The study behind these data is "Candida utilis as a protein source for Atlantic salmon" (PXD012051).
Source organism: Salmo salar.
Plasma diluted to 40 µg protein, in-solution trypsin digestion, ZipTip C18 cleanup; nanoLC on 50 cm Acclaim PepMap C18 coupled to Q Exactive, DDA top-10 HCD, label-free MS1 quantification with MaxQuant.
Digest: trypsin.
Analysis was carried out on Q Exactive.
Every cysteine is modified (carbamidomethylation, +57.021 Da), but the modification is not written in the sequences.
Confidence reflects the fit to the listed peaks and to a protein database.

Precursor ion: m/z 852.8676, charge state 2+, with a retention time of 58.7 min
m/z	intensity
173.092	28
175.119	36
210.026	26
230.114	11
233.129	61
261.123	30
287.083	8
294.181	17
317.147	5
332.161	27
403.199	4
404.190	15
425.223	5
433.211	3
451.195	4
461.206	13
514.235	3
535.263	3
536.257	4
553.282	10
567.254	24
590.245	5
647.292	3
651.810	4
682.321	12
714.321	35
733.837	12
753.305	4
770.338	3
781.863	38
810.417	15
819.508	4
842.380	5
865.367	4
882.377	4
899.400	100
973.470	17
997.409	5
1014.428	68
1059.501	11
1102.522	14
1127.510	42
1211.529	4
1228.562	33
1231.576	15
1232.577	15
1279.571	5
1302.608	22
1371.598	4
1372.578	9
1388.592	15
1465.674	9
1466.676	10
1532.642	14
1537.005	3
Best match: TAGSCTLDGQFYNDR (confidence 99%)
Chemical formula: C70H105N21O27S
Calculated mass: 1703.7209 Da
Order not fixed by the main ion series: T1-A2, N13-D14
Peaks accounted for:
899.40: y7
1014.43: y8
1127.51: y9
175.12: y1
714.32: y5
1228.56: y10
173.09: b2
567.25: y4
1388.59: y11
404.19: y3
1532.64: y13
230.11: b3
997.41: y8-NH3
842.38: y6
317.15: b4
882.38: y7-NH3
1211.53: y10-NH3